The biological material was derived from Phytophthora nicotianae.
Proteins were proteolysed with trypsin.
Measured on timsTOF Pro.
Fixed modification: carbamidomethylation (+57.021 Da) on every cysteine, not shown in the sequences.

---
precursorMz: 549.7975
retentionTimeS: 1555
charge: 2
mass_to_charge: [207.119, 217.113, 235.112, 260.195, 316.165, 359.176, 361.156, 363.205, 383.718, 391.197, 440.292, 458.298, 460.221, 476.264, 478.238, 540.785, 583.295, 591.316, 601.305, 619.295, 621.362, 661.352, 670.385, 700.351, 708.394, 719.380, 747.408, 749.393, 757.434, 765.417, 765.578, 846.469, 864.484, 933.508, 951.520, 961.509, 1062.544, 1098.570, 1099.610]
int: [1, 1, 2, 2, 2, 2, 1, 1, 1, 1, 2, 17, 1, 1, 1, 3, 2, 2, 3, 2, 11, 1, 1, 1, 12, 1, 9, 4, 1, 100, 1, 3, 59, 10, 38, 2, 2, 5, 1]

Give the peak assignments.
260.20 (y2) | 458.30 (y4) | 621.36 (y5) | 708.39 (y6) | 765.42 (y7) | 864.48 (y8) | 951.52 (y9) | 476.26 (y9²⁺) | 235.11 (b2) | 391.20 (b4) | 478.24 (b5) | 440.29 (y4-H2O) | 747.41 (y7-H2O) | 846.47 (y8-H2O) | 933.51 (y9-H2O) | 316.17 (b3-H2O) | 460.22 (b5-H2O) | 363.21 (a4) | 540.79 (precursor-H2O²⁺)

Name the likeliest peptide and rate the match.
FSVGSYPTLK
Conf.: near certain, 99%

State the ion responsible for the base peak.
Peak at m/z 765.417, assigned y7: the last 7 residues (GSYPTLK), charge 1+.

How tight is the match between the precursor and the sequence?
That is an error of +4.3 ppm, since the calculated m/z is 549.7951.

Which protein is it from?
Myosin protein (AM587_10012841, W2LUB4), residues 87 to 96.